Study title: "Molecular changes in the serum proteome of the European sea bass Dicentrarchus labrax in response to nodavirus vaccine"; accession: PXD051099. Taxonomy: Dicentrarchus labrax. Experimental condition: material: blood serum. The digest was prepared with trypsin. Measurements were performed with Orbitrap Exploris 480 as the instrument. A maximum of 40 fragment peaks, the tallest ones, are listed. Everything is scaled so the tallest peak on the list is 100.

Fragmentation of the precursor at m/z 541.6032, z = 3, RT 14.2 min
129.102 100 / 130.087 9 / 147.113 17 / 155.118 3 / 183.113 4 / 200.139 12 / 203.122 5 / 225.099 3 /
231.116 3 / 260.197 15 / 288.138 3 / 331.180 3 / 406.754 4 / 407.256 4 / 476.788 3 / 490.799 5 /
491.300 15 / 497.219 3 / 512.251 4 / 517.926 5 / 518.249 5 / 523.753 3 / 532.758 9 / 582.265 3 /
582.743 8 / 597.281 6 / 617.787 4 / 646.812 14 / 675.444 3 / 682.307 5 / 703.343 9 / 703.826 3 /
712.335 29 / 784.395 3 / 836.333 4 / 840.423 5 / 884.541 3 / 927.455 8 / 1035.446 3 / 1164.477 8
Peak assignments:
| m/z | ion |
|---|---|
| 147.113 | y1 |
| 260.197 | y2 |
| 840.423 | y7 |
| 927.455 | y8 |
| 532.758 | y9(2+) |
| 597.281 | y10(2+) |
| 646.812 | y11(2+) |
| 712.335 | y12(2+) |
| 517.926 | y13(3+) |
| 200.139 | b2 |
| 331.180 | b3 |
| 582.265 | b10(2+) |
| 617.787 | b11(2+) |
| 682.307 | b12(2+) |
| 129.102 | y1-H2O |
| 130.087 | y1-NH3 |
| 523.753 | y9-H2O(2+) |
| 703.826 | y12-NH3(2+) |
| 183.113 | b2-NH3 |
| 203.122 | MV-CO internal |
| 225.099 | HS internal |
| 231.116 | MV internal |
| 497.219 | MVEH internal |
Assignment: AKMVEHSHDQAEIK
Assignment confidence: very strong
Molecular formula: C68H111N21O23S
Monoisotopic mass: 1621.7882 Da
Intensity explained: 76%
Backbone bonds with an ion: 11 of 13
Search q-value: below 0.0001